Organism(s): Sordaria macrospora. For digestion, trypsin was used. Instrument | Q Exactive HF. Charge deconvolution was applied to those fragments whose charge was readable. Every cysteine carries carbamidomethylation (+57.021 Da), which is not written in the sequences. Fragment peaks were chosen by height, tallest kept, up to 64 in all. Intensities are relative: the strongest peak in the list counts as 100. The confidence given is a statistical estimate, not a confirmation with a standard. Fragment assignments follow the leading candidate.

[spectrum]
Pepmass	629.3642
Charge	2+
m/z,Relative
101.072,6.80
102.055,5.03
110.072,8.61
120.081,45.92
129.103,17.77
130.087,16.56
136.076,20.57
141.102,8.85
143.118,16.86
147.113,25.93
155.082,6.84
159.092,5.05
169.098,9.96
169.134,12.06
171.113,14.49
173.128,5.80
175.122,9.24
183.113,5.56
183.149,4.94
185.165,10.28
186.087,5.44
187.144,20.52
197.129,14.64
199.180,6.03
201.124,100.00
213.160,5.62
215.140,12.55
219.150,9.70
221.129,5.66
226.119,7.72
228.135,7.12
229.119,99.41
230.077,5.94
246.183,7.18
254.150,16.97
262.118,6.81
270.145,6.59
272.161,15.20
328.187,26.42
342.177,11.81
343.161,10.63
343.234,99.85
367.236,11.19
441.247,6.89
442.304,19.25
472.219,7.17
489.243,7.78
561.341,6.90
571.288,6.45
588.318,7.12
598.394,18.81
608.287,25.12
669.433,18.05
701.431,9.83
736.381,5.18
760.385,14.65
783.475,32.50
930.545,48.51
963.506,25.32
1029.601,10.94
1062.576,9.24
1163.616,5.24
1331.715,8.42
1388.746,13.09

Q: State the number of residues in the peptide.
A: 12 amino acid residues.

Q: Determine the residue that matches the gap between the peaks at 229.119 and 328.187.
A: The gap is 99.068, which matches valine (V), residue mass 99.068.

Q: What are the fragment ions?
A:
imm F: 120.081
y1-H2O: 129.103
y1-NH3: 130.087
y1: 147.113
int. VP-CO: 169.134
int. LV-CO: 185.165
int. NA: 186.087
int. VP: 197.129
a2: 201.124
int. LV: 213.160
int. AGV: 228.135
b2: 229.119
y2: 246.183
int. FN: 262.118
b3: 328.187
int. NAGV: 342.177
y3: 343.234
y4: 442.304
b5-H2O: 571.288
y6: 598.394
y7: 669.433
y8: 783.475
y9: 930.545
y10: 1029.601

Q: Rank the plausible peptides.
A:
1) DLVFNAGVVPVK, 0.99

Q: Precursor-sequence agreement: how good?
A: The expected m/z is 629.3637, making the error +0.8 ppm.

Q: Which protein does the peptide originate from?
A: 1-acyl-sn-glycerol-3-phosphate acyltransferase (SMACR_02256, A0A8S8ZJG2), residues 228 to 239.